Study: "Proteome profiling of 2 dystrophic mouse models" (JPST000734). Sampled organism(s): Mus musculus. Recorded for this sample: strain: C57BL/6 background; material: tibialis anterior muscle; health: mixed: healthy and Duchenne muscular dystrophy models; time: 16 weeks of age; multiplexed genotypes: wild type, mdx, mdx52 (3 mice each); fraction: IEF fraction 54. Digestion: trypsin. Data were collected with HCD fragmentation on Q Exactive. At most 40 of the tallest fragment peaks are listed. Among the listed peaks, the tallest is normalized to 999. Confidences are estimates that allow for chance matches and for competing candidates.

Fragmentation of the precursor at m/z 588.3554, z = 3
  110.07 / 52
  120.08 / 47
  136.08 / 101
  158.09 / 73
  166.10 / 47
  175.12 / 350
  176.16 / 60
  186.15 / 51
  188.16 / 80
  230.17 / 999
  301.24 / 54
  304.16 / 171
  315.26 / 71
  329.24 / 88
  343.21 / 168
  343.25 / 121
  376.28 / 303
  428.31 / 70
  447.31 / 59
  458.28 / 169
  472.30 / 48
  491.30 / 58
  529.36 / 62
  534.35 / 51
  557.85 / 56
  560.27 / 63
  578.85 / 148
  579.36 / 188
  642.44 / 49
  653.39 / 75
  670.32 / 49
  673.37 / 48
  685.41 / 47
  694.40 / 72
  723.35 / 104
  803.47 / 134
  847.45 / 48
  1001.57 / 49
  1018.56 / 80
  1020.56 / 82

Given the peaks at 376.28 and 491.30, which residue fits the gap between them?
The difference is 115.02, which corresponds to aspartate (D), residue mass 115.03.

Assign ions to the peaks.
y(1) at 376.28, y(2) at 491.30, y(7)^2 at 653.39, b(1) at 343.25, b(2) at 458.28, b(8)^2 at 694.40, a(1) at 315.26, intact tag at 230.17

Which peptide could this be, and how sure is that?
[+229.1629]-LDSIK[+229.1629]QEDK[+229.1629]
Assignment confidence: 0.98
Also possible: none found

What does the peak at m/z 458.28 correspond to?
At m/z 458.28 the ion is b(2), which denotes the first 2 residues (LD), charge 1+.

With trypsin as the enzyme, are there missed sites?
Yes, 1; the enzyme did not cut after K5.